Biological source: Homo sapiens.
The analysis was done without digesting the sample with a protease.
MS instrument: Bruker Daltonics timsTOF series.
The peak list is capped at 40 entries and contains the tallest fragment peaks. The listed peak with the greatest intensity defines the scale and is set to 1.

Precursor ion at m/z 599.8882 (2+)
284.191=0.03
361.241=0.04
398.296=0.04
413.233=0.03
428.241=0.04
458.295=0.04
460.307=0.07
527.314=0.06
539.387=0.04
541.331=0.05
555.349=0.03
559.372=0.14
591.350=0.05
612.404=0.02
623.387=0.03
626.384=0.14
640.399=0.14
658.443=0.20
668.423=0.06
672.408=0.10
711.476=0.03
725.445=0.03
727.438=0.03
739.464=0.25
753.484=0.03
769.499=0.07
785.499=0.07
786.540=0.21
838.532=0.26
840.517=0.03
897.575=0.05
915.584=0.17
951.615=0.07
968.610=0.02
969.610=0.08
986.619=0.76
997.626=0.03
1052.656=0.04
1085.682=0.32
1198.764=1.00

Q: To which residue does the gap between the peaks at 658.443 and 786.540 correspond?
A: Observed 128.097, residue mass 128.095, matched to lysine (K).

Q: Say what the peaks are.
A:
b3+	284.191
y3+	361.241
b4+	413.233
internal VAEK	428.241
y8++	458.295
y4+	460.307
b5+	541.331
y5+	559.372
a6+	612.404
b6+	640.399
y6+	658.443
a7+	711.476
b7+	739.464
y7-NH3+	769.499
y7+	786.540
b8+	838.532
y8-H2O+	897.575
y8+	915.584
b9+	951.615
y9-H2O+	968.610
y9-NH3+	969.610
y9+	986.619
b10+	1052.656
y10+	1085.682
parent+	1198.764

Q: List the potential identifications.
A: LVAEKVVVITK
ID confidence: near certain, 99%
Other contenders: none

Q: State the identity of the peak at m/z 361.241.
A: It is y3+ at m/z 361.241: the last 3 residues (ITK), charge 1+.

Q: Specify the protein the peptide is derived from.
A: Heat shock protein HSP 90-beta (HSP90AB1, P08238), residues 138 to 148.